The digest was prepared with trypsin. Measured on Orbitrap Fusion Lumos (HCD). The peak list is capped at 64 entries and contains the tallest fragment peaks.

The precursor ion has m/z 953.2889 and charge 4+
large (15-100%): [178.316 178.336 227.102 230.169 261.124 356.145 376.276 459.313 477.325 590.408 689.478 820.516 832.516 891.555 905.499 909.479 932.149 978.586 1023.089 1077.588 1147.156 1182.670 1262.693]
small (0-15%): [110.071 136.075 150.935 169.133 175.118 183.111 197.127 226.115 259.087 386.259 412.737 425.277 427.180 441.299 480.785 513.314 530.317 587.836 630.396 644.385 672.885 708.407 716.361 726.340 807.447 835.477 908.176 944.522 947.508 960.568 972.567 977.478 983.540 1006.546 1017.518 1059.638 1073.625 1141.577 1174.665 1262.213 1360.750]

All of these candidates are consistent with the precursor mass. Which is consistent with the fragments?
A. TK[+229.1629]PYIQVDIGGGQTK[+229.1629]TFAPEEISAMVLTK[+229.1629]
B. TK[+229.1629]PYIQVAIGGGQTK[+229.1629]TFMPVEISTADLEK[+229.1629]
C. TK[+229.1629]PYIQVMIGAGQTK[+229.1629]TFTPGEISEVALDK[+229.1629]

It is A, TK[+229.1629]PYIQVDIGGGQTK[+229.1629]TFAPEEISAMVLTK[+229.1629]. b and y ions that find a matching peak: 23 for A, 8 for B and 7 for C.

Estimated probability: 99%
Ion assignments: 376.28 [y1], 477.33 [y2], 590.41 [y3], 689.48 [y4], 820.52 [y5], 891.56 [y6], 978.59 [y7], 708.41 [y15^3], 1262.21 [y20^2], 459.31 [b2], 832.52 [b5], 960.57 [b6], 480.79 [b6^2], 1059.64 [b7], 530.32 [b7^2], 1174.67 [b8], 587.84 [b8^2], 644.39 [b9^2], 672.89 [b10^2], 1023.09 [b15^2], 1073.63 [b16^2], 1147.16 [b17^2], 1182.67 [b18^2], 441.30 [b2-18], 227.10 [int PE], 261.12 [int PY], 356.15 [int PEE], 427.18 [int APEE], 716.36 [int PYIQVD], 136.08 [immonium Y], 230.17 [tag ion]